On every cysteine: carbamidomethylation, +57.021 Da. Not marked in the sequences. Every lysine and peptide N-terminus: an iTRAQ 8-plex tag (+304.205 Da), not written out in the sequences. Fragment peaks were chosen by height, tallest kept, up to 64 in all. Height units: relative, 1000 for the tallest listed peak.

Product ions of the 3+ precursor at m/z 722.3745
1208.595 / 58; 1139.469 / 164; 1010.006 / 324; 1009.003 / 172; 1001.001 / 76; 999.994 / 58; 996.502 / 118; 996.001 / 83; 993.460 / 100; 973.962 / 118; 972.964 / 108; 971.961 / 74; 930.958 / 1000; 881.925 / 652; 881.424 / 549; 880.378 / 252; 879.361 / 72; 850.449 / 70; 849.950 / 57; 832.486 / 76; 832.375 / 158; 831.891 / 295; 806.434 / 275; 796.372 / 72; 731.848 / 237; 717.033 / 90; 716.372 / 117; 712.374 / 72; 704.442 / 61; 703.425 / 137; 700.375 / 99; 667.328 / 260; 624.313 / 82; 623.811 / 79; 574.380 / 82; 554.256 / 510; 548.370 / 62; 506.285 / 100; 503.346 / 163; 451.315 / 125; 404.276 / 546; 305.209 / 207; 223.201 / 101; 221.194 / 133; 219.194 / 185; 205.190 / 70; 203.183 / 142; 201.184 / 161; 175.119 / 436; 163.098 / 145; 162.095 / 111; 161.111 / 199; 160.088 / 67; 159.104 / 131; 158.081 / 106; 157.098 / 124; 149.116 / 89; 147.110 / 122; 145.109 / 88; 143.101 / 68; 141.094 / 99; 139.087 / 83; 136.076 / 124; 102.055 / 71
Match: VVAEESPRLPNDSYER 99%
Monoisotopic mass: 2164.1067 Da
Precursor mass error: -2.3 ppm
Intensity explained: 49%
Backbone bonds with an ion: 11 of 15
Source protein: biotin synthase (PTTT1_LOCUS25298, A0A8J9X4E4)
Protein positions: 55-70
Residues whose order the peaks leave open: P7-R8, P10-D12, Y14-E15
Peak labels: 102.055 is imm E, 136.076 is imm Y, 175.119 is y1, 404.276 is b1, 503.346 is b2, 554.256 is y4, 574.380 is b3, 623.811 is y10++, 624.313 is y10++ isotope, 667.328 is y11++, 703.425 is b4, 716.372 is precursor-H2O+++, 731.848 is y12++, 796.372 is y13++, 806.434 is b12++, 831.891 is y14++, 849.950 is b13++, 850.449 is b13++ isotope, 880.378 is y7, 881.424 is y15++, 881.925 is y15++ isotope, 993.460 is y8, 996.001 is b15++, 996.502 is b15++ isotope

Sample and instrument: The sample was prepared from Phaeodactylum tricornutum. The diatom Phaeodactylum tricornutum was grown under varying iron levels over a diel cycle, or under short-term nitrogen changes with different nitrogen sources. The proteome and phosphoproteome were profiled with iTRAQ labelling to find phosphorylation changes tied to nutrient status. Conditions of this sample: material: cells. Proteins were proteolysed with trypsin. Mass spectrometer: LTQ Orbitrap Velos.